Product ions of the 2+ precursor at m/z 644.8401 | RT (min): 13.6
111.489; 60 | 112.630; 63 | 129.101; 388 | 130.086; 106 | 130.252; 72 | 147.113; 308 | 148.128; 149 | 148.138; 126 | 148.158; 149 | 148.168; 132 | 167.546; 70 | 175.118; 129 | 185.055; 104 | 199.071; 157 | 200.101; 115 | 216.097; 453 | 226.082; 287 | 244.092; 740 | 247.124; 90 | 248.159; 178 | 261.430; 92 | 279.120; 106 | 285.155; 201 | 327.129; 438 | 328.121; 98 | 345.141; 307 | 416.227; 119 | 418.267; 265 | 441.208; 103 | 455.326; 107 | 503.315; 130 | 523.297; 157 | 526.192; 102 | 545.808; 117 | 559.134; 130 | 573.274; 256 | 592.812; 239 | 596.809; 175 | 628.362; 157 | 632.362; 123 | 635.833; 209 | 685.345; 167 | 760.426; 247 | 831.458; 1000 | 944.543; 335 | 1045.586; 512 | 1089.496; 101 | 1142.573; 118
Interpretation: NETIAQEDKIK - 0.99
Mods: none
Precursor mass error: -1.1 ppm
Intensity explained: 61%
Cleavages seen: 7 of 10
Taxon: Homo sapiens
Measured neutral mass: 1287.666 Da
Order not fixed by the main ion series: N1-E2, D8-I10
Assigned peaks:
147.113 y1
503.315 y4
632.362 y5
760.426 y6
831.458 y7
416.227 y7^2
944.543 y8
1045.586 y9
523.297 y9^2
244.092 b2
345.141 b3
1142.573 b10
129.101 y1-H2O
130.086 y1-NH3
226.082 b2-H2O
327.129 b3-H2O
216.097 a2
635.833 parent-H2O^2
200.101 int. AQ

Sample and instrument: This sample is of Homo sapiens origin. The sample: strain: HaCaT; material: keratinocyte cell lysate; medium: DMEM with 10% fetal bovine serum. The digest was prepared with trypsin. The instrument was Orbitrap Fusion, and the fragmentation method was HCD.